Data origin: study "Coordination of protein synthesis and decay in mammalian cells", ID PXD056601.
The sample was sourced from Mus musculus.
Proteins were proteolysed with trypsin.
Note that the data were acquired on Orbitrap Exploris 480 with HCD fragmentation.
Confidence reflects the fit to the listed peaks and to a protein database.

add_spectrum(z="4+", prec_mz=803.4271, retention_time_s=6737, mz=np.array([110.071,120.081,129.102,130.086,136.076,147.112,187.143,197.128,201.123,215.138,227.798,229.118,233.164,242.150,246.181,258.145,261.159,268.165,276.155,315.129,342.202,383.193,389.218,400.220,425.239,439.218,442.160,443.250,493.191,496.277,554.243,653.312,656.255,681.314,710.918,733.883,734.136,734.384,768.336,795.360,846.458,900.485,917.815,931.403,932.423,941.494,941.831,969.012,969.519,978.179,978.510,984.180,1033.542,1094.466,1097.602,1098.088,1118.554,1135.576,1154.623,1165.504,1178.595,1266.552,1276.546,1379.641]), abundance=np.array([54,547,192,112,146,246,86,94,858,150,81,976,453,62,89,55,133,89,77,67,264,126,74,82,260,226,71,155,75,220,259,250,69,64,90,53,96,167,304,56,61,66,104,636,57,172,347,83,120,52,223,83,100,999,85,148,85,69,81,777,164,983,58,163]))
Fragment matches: {"147.112": "y1", "246.181": "y2", "710.918": "y12(2+)", "900.485": "y15(2+)", "969.012": "y16(2+)", "1033.542": "y17(2+)", "917.815": "y23(3+)", "941.494": "y24(3+)", "984.180": "y25(3+)", "261.159": "b2", "389.218": "b3", "129.102": "y1-H2O", "130.086": "y1-NH3", "233.164": "a2", "110.071": "H immonium", "120.081": "F immonium", "136.076": "Y immonium", "941.831": "y24(3+) M+1", "969.519": "y16(2+) M+1"}
Top hit: FLQASEDLLKEHYTDLKDRPFFTGLVK
Assignment confidence: 0.90
Other candidates: none close
Modifications: none; Matched intensity: 24%; Backbone bonds with an ion: 9 of 26; Neutral mass: 3209.679 Da; Order not fixed by the main ion series: F1-L2, S5-K10, Y13-D15, L16-L25
Likely co-fragmented peptide: DLLTAYYDVDYEK, charge 2, m/z 804.38; its peaks: b2 229.118, y2 276.155, b3 342.202, y3 439.218, b4 443.250, y4 554.243, y5 653.312, y6 768.336, y7 931.403, y8 1094.466, y9 1165.504, y10 1266.552, y11 1379.641